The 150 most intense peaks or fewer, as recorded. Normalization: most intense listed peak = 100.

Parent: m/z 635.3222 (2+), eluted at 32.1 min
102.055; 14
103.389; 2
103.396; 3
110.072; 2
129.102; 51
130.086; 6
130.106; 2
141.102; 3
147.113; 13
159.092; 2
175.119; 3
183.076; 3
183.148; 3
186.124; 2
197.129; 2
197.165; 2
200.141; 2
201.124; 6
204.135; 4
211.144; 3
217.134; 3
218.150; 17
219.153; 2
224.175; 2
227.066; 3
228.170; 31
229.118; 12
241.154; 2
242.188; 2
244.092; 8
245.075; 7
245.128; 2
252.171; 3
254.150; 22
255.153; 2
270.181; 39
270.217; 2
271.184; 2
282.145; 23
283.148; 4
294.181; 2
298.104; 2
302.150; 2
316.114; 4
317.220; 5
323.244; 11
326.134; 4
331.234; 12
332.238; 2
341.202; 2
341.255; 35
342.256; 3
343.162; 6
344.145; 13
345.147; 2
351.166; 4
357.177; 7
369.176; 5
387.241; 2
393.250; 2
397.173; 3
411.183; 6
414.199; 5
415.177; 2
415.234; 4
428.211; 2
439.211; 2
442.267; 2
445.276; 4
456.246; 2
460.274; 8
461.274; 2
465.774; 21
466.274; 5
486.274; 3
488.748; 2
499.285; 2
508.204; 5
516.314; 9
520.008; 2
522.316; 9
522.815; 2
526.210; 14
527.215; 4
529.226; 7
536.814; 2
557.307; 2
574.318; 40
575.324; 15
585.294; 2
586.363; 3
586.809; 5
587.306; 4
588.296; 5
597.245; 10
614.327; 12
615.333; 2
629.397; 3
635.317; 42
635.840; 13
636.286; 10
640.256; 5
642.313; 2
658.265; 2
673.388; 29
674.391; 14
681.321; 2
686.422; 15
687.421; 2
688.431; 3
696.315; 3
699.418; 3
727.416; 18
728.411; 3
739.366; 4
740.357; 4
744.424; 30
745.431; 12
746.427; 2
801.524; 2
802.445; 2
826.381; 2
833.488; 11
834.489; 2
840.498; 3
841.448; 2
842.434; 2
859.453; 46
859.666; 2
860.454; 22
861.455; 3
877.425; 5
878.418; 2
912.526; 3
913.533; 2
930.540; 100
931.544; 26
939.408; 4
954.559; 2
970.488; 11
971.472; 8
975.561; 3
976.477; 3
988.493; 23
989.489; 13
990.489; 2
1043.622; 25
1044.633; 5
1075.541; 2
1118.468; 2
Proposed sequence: [-17.0265]-QAVEDAVNEIAK [99%]
Modified residues: cyclisation to pyroglutamate on the N-terminus
Monoisotopic mass: 1268.6248 Da
Share of listed intensity explained: 49%
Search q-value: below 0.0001
Protein: Large ribosomal subunit protein uL5 (rplE, B2UQM3)
Position in protein: 50-61
Organism: Akkermansia muciniphila
Neutral mass: 1268.630 Da
Fragment annotation:
ion	m/z
y1-H2O	129.102
y8	859.453
precursor²⁺	635.317
y5	574.318
y7	744.424
y6	673.388
y9	988.493
b3	282.145
y8 M+1	860.454
a3	254.150
y2	218.150
y5 M+1	575.324
b5	526.210
immonium E	102.055
y6 M+1	674.391
y9 M+1	989.489
int. VED	344.145
y1	147.113
y7 M+1	745.431
y3	331.234
y9-H2O	970.488
b6	597.245
y4	460.274
y9-NH3	971.472
int. NEI	357.177
y2-NH3	201.124
b4	411.183
int. VNE	343.162
y1-NH3	130.086
b5-H2O	508.204
int. AVNE	414.199
int. VED-H2O	326.134
int. EDA	316.114
b5 M+1	527.215
b9	939.408
b3 M+1	283.148
b2	183.076
y8 M+2	861.455
b7	696.315
int. VNEI	456.246
int. EDA-H2O	298.104
y8-NH3	842.434
int. VED M+1	345.147
y7 M+2	746.427
int. NEIA	428.211
y9 M+2	990.489
y2 M+1	219.153
y4-H2O	442.267
y1-H2O M+1	130.106
y3 M+1	332.238
y8-H2O	841.448
y2-H2O	200.141
a3 M+1	255.153
y4 M+1	461.274
Further peaks fit a co-eluting peptide: VKLPFGIAQIGK [z=2] - y2 204.135, b2 228.170, y3 317.220, b3 341.255, y4 445.276, y5 516.314, y6 629.397, y7 686.422, y8 833.488, y9 930.540, y10 1043.622

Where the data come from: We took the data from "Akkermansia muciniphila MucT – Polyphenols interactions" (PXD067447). Organism(s): Akkermansia muciniphila ATCC BAA-835. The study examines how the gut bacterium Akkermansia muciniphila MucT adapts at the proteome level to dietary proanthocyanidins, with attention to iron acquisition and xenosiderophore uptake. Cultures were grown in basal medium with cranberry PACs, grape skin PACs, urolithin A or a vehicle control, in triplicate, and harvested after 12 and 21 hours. Sample conditions: strain: MucT (ATCC BAA-835); material: cells; medium: basal medium; treatment: vehicle control; time: 21 h. Proteolysis: trypsin. Peptides were fragmented with HCD and the spectra were recorded on Orbitrap Exploris 480.